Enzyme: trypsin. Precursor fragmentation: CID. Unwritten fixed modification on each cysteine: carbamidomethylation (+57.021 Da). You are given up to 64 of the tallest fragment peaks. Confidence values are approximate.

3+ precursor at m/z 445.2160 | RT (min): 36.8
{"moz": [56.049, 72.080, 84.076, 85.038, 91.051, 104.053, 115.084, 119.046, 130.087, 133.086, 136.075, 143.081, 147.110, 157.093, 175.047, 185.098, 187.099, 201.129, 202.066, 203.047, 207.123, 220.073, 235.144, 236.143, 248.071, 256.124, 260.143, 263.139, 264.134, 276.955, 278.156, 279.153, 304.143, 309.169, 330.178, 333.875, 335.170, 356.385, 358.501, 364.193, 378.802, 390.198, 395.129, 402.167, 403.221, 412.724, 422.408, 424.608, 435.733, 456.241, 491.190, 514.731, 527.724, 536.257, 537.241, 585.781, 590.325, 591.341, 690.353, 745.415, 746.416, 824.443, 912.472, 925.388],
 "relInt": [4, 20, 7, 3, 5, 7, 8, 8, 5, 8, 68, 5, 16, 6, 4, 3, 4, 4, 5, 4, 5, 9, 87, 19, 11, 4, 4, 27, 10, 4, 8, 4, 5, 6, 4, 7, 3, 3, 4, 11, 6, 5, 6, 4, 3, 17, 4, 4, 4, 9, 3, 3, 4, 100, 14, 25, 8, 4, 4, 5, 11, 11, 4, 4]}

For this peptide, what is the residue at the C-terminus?
Lysine (K)

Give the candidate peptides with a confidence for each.
YVCSPHAALGMK
Certainty: confident
Also possible: nothing close

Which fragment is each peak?
V immonium at 72.080, M immonium at 104.053, y1-NH3 at 130.087, Y immonium at 136.075, int. AA at 143.081, y1 at 147.110, a2 at 235.144, y2-H2O at 260.143, b2 at 263.139, y2 at 278.156, y3 at 335.170, y7++ at 364.193, y8++ at 412.724, y9++ at 456.241, y10++ at 536.257, y11++ at 585.781, y6 at 590.325, y8 at 824.443

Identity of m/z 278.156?
The m/z 278.156 peak is y2, meaning the last 2 residues (MK), charge 1+.

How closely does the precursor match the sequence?
Taking 445.2179 as the calculated m/z, the error equals -4.3 ppm.

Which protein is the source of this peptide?
Halocyanin (hcp5, I3R6L9), residues 140 to 151.